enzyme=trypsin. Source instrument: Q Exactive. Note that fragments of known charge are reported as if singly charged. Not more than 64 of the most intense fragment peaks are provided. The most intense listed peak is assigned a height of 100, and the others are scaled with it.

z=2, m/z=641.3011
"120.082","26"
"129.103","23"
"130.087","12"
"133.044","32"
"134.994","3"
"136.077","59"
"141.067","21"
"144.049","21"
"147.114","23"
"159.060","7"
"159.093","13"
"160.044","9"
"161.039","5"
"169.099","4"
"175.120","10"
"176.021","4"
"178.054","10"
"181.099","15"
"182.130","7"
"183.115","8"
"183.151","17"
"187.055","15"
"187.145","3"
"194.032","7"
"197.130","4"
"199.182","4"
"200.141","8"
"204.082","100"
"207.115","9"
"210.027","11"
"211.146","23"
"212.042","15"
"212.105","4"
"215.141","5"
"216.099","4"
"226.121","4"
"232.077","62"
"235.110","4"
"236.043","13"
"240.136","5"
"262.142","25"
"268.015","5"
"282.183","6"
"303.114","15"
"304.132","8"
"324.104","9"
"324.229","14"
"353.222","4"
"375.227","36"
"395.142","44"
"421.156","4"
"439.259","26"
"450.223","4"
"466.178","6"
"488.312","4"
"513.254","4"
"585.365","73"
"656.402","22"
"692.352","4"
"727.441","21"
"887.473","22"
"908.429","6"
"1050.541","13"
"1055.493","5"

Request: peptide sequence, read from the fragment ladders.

Precursor at m/z 641.3011 and 2+, hence neutral mass 1280.588 Da.

Reading from the C-terminal end, the y series starts at water plus a proton (19.018):
y1 147.114: +128.096 = K
y2 262.142: +115.028 = D
y3 375.227: +113.085 = L/I
y4 488.312: +113.085 = L/I
y5 585.365: +97.053 = P
y6 656.402: +71.037 = A
y7 727.441: +71.039 = A
y8 887.473: +160.032 = C(+57.02)
y9 1050.541: +163.068 = Y
Difference between MH+ and the last y ion: 231.05 = a gap (could be A + C(+57.02), in either order)

In the b series, reading runs from the N-terminus and begins at a proton (1.007):
b2 232.077: +231.070 = a gap (could be A + C(+57.02), in either order)
b3 395.142: +163.065 = Y

These singly charged ions give only part of the sequence: [gap 231.070]YC(cam)AAPLLDK. Any L could be I.

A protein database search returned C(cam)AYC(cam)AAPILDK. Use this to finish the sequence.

231.070 = C(cam)A (calculated 231.068)
Its calculated mass is 1280.589 Da, and the precursor gives 1280.588.

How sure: confident, 99%
Interpreted peaks: a2 = 204.082, y5 = 585.365, b2 = 232.077, imm Y = 136.077, b3 = 395.142, y3 = 375.227, a1 = 133.044, internal PILD = 439.259, y2 = 262.142, y1 = 147.114, y1-H2O = 129.103, internal PI = 211.146, y6 = 656.402, y8 = 887.473, y7 = 727.441, internal PI-CO = 183.151, internal C(cam)AA = 303.114, internal PIL = 324.229, y9 = 1050.541, y1-NH3 = 130.087, internal AY-CO = 207.115, internal YC(cam) = 324.104, internal API = 282.183, internal AYC(cam)A = 466.178, internal AAP = 240.136, internal AY = 235.110, y4 = 488.312, internal AAPI = 353.222, internal AP = 169.099